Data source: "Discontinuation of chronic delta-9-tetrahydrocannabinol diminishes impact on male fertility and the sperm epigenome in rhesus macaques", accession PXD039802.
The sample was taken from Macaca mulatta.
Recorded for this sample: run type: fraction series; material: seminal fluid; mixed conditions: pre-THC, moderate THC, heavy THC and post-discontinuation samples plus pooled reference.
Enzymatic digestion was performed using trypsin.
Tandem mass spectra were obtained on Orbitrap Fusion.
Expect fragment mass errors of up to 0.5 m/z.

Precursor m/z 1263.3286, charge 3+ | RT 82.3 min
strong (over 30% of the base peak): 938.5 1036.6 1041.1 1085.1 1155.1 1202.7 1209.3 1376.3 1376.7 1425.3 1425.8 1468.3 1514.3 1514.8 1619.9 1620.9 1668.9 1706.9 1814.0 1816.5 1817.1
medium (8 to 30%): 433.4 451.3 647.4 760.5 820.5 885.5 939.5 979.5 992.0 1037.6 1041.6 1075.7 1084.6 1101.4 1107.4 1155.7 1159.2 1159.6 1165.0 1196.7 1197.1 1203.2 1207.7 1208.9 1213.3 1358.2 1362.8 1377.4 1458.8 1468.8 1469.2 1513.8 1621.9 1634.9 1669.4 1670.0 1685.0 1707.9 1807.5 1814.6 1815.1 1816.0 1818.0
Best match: [TMTpro]-DC[Carbamidomethyl]GSVDGVIK[TMTpro]EVNVSPC[Carbamidomethyl]PTQPC[Carbamidomethyl]QLSK[TMTpro] via the M+1 peak [tentative]; [TMTpro]-DC[Carbamidomethyl]GSVDGVIK[TMTpro]EVN[Deamidated]VSPC[Carbamidomethyl]PTQPC[Carbamidomethyl]QLSK[TMTpro] [doubtful]
The extra dalton could be deamidation or an isotope peak.
Observed mass: 3786.964 Da (M+1 peak)
Ion assignments for the leading candidate: y1-H2O at 433.4, y1 at 451.3, b10++ at 820.5, b6 at 938.5, b13++ at 992.0, y6 at 1036.6, y6 13C at 1037.6, b14++ at 1041.1, b15-H2O++ at 1075.7, b15++ at 1084.6, b9 at 1207.7, b17++ at 1213.3, y9 at 1362.8, b20++ at 1376.3, y11 at 1619.9, y11 13C at 1620.9, b25++ at 1668.9, y12 at 1706.9, y12 13C at 1707.9